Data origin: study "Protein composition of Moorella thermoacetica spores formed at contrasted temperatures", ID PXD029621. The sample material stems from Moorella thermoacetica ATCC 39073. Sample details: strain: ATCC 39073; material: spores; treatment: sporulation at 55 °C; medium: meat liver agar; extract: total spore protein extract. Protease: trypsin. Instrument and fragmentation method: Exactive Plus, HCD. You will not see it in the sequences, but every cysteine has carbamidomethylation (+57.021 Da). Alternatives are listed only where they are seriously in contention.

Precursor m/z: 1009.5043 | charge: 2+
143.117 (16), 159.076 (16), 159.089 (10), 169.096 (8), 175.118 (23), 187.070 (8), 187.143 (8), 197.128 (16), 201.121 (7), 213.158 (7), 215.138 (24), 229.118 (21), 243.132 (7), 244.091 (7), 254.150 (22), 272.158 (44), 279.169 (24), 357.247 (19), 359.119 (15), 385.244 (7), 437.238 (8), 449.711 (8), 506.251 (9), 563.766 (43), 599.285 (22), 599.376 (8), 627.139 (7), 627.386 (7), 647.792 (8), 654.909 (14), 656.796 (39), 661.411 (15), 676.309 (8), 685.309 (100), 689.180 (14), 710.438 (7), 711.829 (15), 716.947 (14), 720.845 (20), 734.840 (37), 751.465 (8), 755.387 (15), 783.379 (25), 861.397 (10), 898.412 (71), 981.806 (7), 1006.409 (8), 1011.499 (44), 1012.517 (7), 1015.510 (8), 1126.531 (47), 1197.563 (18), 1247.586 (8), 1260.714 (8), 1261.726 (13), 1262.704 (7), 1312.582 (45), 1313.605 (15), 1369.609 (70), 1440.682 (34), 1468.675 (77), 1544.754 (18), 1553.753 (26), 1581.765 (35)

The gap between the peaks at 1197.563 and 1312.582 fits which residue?
Gap 115.019: aspartate (D), residue mass 115.027.

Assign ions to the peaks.
y2 at 279.169; y4 at 437.238; b7 at 783.379; b8 at 898.412; b9 at 1011.499; b9^2 at 506.251; b10 at 1126.531; b10^2 at 563.766; b11 at 1197.563; b11^2 at 599.285; b12 at 1312.582; b12^2 at 656.796; b13 at 1369.609; b13^2 at 685.309; b14 at 1468.675; b14^2 at 734.840; b15 at 1581.765; b12-18^2 at 647.792; b13-18^2 at 676.309; a14 at 1440.682; int TG at 159.076; int PA at 169.096; int DA at 187.070; int IT-28 at 187.143; int IT-18 at 197.128; int ID-28 at 201.121; int VI at 213.158; int IT at 215.138; int ID at 229.118; int ADG at 244.091; int ITG-18 at 254.150; int ITG at 272.158; int DADG at 359.119; int ITGL at 385.244

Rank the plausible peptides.
RPAACNIDIDADGVITGLF
Conf.: near certain, 99%

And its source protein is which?
Formate--tetrahydrofolate ligase (fhs, Q2RM91), residues 541 to 559 (not unique: other genes encoding it, 1).

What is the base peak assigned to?
Peak at m/z 685.309, assigned b13^2: the first 13 residues (RPAACNIDIDADG), charge 2+.